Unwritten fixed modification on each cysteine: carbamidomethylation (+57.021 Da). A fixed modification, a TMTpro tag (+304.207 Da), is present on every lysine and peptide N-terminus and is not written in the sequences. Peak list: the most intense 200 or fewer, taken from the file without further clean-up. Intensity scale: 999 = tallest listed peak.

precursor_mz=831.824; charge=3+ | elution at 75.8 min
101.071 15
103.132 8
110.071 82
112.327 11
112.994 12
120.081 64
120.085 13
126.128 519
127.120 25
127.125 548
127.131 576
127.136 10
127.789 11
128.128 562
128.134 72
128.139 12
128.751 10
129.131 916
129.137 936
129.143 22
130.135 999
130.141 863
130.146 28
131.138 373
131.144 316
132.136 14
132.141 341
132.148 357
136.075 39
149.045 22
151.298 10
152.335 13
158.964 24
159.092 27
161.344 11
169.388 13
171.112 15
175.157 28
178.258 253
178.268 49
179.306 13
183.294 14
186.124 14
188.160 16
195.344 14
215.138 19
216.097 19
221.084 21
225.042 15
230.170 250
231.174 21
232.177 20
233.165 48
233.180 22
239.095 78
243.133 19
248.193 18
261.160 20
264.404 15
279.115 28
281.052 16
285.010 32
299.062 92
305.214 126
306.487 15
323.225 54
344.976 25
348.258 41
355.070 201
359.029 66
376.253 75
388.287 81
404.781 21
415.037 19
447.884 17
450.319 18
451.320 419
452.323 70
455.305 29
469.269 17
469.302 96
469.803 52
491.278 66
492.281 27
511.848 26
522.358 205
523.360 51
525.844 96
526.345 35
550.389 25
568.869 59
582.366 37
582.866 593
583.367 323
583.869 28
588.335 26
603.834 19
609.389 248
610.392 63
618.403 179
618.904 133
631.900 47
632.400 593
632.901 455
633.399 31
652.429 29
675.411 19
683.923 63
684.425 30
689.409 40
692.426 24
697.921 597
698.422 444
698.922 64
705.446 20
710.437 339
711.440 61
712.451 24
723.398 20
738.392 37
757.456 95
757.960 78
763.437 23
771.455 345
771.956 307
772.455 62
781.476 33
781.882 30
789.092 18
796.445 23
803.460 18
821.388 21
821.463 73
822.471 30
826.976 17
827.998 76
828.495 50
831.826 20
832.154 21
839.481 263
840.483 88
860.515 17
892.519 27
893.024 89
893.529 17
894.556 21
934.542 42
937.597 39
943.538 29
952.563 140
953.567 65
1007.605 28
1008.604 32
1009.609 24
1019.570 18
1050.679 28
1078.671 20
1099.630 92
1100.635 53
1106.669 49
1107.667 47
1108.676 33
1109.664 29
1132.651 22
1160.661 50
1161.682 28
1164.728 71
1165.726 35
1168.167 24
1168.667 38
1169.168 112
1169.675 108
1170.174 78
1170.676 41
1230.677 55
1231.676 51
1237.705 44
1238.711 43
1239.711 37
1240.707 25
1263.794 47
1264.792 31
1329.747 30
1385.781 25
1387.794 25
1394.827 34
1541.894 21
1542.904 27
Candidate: AKELNVMFIETSAK
Match confidence: 99%
Lower-ranked matches: n/a
PTMs: only the fixed ones | Calculated mass: 2492.4494 Da | Explained intensity: 78% | Source protein: Ras-related protein Rab-6A (Rab6a, P35279) | Taxon: Mus musculus | Residues whose order the peaks leave open: none
Peak annotations: 120.081 [imm F] | 126.128 [reporter ion] | 127.120 [reporter ion] | 127.125 [reporter ion] | 127.131 [reporter ion] | 127.136 [reporter ion] | 128.128 [reporter ion] | 128.134 [reporter ion] | 128.139 [reporter ion] | 129.131 [reporter ion] | 129.137 [reporter ion] | 129.143 [reporter ion] | 130.135 [reporter ion] | 130.141 [reporter ion] | 130.146 [reporter ion] | 131.138 [reporter ion] | 131.144 [reporter ion] | 132.136 [reporter ion] | 132.141 [reporter ion] | 132.148 [reporter ion] | 215.138 [internal-EL-CO] | 233.165 [internal-FI-CO] | 243.133 [internal-EL] | 261.160 [internal-FI] | 279.115 [internal-MF] | 305.214 [cleaved tag] | 348.258 [a_1] | 376.253 [b_1] | 404.781 [b_2^2] | 451.320 [y_1] | 452.323 [y_1 isotope] | 469.302 [b_3^2] | 469.803 [b_3^2 isotope] | 522.358 [y_2] | 523.360 [y_2 isotope] | 525.844 [b_4^2] | 526.345 [b_4^2 isotope] | 582.866 [b_5^2] | 583.367 [b_5^2 isotope] | 583.869 [b_5^2 2nd isotope] | 609.389 [y_3] | 610.392 [y_3 isotope] | 632.400 [b_6^2] | 632.901 [b_6^2 isotope] | 633.399 [b_6^2 2nd isotope] | 689.409 [b_7-NH3^2] | 692.426 [y_4-H2O] | 697.921 [b_7^2] | 698.422 [b_7^2 isotope] | 698.922 [b_7^2 2nd isotope] | 710.437 [y_4] | 711.440 [y_4 isotope] | 771.455 [b_8^2] | 771.956 [b_8^2 isotope] | 772.455 [b_8^2 2nd isotope] | 821.463 [y_5-H2O] | 822.471 [y_5-H2O isotope] | 827.998 [b_9^2] | 828.495 [b_9^2 isotope] | 831.826 [precursor^3] | 832.154 [precursor^3 isotope] | 839.481 [y_5] | 840.483 [y_5 isotope] | 892.519 [b_10^2] | 937.597 [b_3] | 952.563 [y_6] | 953.567 [y_6 isotope] | 1050.679 [b_4] | 1099.630 [y_7] | 1100.635 [y_7 isotope] | 1164.728 [b_5] | 1165.726 [b_5 isotope] | 1230.677 [y_8] | 1231.676 [y_8 isotope] | 1263.794 [b_6] | 1264.792 [b_6 isotope] | 1329.747 [y_9] | 1394.827 [b_7] | 1541.894 [b_8] | 1542.904 [b_8 isotope]

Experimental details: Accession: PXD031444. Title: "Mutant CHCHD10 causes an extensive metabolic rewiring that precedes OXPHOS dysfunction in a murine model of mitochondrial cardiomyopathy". organism=Mus musculus. The digestion used trypsin. Spectra were recorded on Orbitrap Fusion Lumos using HCD fragmentation.